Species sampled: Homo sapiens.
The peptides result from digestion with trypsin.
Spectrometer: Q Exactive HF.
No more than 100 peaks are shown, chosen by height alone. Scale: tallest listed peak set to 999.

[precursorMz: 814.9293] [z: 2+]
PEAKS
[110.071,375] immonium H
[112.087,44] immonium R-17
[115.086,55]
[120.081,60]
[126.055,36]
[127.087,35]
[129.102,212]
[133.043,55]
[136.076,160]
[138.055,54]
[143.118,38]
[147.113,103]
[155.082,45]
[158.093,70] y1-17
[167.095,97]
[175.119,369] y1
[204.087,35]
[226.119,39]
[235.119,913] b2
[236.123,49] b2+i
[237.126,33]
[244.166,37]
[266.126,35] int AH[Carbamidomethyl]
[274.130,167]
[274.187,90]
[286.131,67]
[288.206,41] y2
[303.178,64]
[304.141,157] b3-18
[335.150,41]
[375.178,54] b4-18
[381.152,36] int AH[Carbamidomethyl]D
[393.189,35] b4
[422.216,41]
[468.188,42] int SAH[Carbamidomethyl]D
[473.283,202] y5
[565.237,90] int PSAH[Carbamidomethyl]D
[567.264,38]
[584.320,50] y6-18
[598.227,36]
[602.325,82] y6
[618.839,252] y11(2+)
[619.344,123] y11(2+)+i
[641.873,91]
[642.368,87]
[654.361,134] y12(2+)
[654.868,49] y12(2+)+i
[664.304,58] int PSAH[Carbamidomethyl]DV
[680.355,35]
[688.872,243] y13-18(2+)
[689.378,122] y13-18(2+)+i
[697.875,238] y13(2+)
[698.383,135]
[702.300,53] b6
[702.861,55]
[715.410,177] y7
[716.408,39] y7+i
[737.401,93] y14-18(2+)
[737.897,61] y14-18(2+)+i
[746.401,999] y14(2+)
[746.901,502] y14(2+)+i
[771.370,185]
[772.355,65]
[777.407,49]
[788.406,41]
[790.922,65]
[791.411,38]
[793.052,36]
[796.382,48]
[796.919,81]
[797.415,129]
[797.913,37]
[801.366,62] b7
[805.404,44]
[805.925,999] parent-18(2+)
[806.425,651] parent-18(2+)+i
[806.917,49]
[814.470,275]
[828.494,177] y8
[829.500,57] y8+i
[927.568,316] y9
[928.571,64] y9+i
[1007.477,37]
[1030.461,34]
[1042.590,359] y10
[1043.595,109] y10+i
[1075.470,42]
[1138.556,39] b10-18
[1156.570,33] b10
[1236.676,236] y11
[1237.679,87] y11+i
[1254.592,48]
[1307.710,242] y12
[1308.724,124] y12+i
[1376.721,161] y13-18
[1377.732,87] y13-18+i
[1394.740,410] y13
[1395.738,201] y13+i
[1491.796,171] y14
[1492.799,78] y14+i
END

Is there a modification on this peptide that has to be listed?
Yes, carbamidomethylation on H5.

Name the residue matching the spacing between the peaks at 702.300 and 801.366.
Here the gap is 99.066, a match for valine (V) with its residue mass of 99.068.

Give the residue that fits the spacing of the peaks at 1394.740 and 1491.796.
Here the gap is 97.056, a match for proline (P) with its residue mass of 97.053.

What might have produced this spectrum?
HPSAH[Carbamidomethyl]DVILEGAGLR
Conf.: probable, 90%